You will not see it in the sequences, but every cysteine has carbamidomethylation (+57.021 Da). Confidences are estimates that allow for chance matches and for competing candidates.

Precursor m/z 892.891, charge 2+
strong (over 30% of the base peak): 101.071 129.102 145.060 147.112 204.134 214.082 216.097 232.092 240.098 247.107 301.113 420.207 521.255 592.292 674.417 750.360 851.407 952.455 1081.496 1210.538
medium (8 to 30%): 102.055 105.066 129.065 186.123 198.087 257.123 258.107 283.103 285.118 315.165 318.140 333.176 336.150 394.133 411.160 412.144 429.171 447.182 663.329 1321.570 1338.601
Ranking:
1. SGSSQQEETTSAATSEGK (0.99)
Modified residues: none
Monoisotopic mass: 1783.7708 Da
Bond coverage: 15 of 17
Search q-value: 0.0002
From protein: Glycosylation-dependent cell adhesion molecule 1 (Glycam1, Q04807)
Protein positions: 93-110
Observed mass: 1783.767 Da
Annotated peaks: 101.071 is imm Q, 102.055 is imm E, 129.102 is y1-H2O+, 145.060 is b2+, 147.112 is y1+, 186.123 is y2-H2O+, 198.087 is SQ-H2O internal, 204.134 is y2+, 214.082 is b3-H2O+, 216.097 is SQ internal, 232.092 is b3+, 240.098 is QE-H2O internal, 257.123 is QQ internal, 258.107 is QE internal, 301.113 is b4-H2O+, 315.165 is y3-H2O+, 333.176 is y3+, 420.207 is y4+, 429.171 is b5-H2O+, 447.182 is b5+, 521.255 is y5+, 592.292 is y6+, 663.329 is y7+, 750.360 is y8+, 851.407 is y9+, 952.455 is y10+, 1081.496 is y11+, 1210.538 is y12+, 1321.570 is y13-NH3+, 1338.601 is y13+

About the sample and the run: Taxon: Rattus norvegicus. Enzymatic digestion was performed using trypsin.